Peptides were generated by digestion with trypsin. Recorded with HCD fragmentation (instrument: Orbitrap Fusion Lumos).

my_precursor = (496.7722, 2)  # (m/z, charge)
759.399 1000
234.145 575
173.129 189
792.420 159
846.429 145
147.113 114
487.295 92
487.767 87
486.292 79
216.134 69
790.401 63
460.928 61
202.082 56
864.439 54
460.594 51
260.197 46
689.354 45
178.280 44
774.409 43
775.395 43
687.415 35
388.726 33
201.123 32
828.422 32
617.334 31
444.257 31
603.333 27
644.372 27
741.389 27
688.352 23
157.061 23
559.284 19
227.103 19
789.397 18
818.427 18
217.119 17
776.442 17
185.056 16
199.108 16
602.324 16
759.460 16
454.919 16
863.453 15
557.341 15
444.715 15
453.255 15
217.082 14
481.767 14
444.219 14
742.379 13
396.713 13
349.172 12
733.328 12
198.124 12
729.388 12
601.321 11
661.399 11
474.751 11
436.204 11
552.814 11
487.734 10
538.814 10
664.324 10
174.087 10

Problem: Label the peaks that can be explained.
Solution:
| m/z | ion |
|---|---|
| 147.113 | y1 +K |
| 234.145 | y2 +S |
| 349.172 | y3 +D |
| 436.204 | y4 +S |
| 792.420 | y7 +SRL |
| 396.713 | y7++ |
| 453.255 | y8++ +I |
| 201.123 | b2 +SI |
| 444.257 | b4 +SR |
| 557.341 | b5 +L |
| 644.372 | b6 +S |
| 759.399 | b7 +D |
| 846.429 | b8 +S |
| 216.134 | y2-H2O |
| 217.119 | y2-NH3 |
| 774.409 | y7-H2O |
| 775.395 | y7-NH3 |
| 741.389 | b7-H2O |
| 742.379 | b7-NH3 |
| 828.422 | b8-H2O |
| 173.129 | a2 |
| 487.767 | p-H2O++ |

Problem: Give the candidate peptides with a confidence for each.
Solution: SISRLSDSK [99%]

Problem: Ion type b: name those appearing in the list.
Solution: b2, b4, b5, b6, b7 and b8.